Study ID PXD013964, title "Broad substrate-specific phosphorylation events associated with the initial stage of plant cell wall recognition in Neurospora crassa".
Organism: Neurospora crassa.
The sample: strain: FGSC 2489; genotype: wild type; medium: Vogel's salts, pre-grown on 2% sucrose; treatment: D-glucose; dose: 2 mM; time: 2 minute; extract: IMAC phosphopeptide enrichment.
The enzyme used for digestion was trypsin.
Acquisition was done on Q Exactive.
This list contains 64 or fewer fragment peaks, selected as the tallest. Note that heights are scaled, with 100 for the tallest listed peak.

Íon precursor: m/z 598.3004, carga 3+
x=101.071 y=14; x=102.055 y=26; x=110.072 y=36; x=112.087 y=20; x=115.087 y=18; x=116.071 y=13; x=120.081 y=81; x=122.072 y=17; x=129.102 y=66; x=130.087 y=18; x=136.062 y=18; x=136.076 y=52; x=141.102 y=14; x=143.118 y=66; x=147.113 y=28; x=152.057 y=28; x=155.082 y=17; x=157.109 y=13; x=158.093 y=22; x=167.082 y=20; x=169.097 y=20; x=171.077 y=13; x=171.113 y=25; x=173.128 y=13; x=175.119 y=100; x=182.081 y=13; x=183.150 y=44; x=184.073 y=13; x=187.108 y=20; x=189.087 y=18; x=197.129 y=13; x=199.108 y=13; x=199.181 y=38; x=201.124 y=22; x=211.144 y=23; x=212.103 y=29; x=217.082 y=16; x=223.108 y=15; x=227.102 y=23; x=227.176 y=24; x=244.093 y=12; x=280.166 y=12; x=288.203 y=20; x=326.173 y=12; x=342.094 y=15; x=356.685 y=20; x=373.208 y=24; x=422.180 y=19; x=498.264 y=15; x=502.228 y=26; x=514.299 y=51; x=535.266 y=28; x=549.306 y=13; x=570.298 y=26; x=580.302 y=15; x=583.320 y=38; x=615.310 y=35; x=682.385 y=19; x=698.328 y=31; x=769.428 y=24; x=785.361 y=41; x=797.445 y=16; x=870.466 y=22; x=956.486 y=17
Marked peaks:
m/z 175.12: y1
m/z 514.30: y4
m/z 583.32: y5-98
m/z 615.31: b5
m/z 502.23: b4
m/z 102.06: imm. E
m/z 769.43: y7-98
m/z 870.47: y8-98
m/z 158.09: y1-17
m/z 356.69: b6(2+)
m/z 112.09: imm. R-17
m/z 682.39: y6-98
m/z 189.09: a2
m/z 217.08: b2
m/z 498.26: b9-18(2+)
m/z 157.11: y1-18
Putative peptide: SEERIPLTSVS(ph)PIER 0.95
PTMs: phosphorylation on S11; Calculated mass: 1791.8768 Da; Backbone bonds with an ion: 6 of 14; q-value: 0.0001; Protein: pH-response regulator protein palI/prr-5 (prr-5, Q7SFN5); Residues: 248-262; Protein's organism: Neurospora crassa; Order not shown by the fragments: S1-E2, E3-R4, L7-S11, P12-E14